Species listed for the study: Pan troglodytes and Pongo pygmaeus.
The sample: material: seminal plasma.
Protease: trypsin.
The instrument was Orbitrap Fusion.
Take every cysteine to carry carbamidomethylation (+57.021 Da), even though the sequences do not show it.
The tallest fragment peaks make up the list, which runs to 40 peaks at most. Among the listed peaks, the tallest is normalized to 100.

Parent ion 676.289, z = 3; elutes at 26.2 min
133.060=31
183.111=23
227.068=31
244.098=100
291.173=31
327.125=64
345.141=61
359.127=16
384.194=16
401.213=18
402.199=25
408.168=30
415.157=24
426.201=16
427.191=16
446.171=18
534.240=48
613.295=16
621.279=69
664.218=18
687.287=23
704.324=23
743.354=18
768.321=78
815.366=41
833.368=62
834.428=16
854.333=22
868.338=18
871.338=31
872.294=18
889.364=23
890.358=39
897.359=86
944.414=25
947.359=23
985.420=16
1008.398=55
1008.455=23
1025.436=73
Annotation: y6+ at 621.279; y7+ at 768.321; y8+ at 897.359; y9+ at 1025.436; b3+ at 345.141; b8+ at 889.364; y4-H2O+ at 401.213; y4-NH3+ at 402.199; y7-CH4SO+ at 704.324; y8-CH4SO+ at 833.368; y9-NH3+ at 1008.398; b2-NH3+ at 227.068; b3-H2O+ at 327.125; b4-H2O+ at 426.201; b8-H2O+ at 871.338; b9-NH3+ at 985.420
Assignment: DQTVSDNELQEM(ox)SDQGSK [90%]
Chemical formula: C78H127N23O38S
Monoisotopic mass: 2025.8433 Da
Share of listed intensity explained: 53%
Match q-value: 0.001
Neutral mass: 2025.845 Da
Peptide ends: one end was not made by the enzyme
Order not fixed by the main ion series: D1-T3, V4-E8, S13-K18